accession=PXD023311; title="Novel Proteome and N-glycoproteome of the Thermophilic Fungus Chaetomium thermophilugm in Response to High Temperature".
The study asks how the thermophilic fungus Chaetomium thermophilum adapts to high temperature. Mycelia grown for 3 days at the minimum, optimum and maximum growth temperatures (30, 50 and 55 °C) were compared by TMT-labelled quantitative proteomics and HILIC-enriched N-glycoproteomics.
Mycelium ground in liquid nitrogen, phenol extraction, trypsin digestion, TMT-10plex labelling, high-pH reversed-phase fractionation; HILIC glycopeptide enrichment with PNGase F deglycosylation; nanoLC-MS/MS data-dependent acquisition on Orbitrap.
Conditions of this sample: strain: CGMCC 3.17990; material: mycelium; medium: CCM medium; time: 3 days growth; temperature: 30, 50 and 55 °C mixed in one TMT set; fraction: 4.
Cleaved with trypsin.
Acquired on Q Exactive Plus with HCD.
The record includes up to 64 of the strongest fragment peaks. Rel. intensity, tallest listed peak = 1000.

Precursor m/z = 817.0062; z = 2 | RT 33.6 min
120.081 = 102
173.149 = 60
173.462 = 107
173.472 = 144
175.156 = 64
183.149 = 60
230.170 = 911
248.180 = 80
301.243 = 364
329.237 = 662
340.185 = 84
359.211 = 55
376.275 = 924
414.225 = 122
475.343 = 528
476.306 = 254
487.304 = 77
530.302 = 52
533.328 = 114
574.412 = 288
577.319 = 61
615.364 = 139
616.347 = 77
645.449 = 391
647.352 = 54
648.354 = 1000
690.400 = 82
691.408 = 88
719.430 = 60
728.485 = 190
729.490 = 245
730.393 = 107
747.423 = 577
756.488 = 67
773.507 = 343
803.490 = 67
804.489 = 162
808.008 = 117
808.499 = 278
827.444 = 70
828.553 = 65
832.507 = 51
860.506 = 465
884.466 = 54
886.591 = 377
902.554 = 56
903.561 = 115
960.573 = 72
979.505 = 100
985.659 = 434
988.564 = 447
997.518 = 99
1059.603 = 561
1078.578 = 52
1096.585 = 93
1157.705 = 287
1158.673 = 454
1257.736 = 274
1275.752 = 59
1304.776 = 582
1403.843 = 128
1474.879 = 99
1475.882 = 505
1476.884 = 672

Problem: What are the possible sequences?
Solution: [TMT6plex]-VFGDVLQAVVK[TMT6plex]
Probability correct: 99%

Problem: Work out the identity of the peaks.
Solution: b4 (648.35) | y1 (376.28) | tag ion (230.17) | b1 (329.24) | y10 (1304.78) | b5 (747.42) | b8 (1059.60) | y2 (475.34) | b6 (860.51) | b9 (1158.67) | b7 (988.56) | y7 (985.66) | y4 (645.45) | y6 (886.59) | a1 (301.24) | y5 (773.51) | y3 (574.41) | y9 (1157.71) | precursor-NH3++ (808.50) | b10 (1257.74) | b2 (476.31) | precursor-H2O++ (808.01) | b3 (533.33) | imm. F (120.08) | a7 (960.57) | y5-NH3 (756.49) | a5 (719.43) | a6 (832.51)

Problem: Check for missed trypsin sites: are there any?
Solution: The peptide contains none.

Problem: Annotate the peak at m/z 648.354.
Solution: The identity of the m/z 648.354 peak is b4: the first 4 residues (VFGD), charge 1+.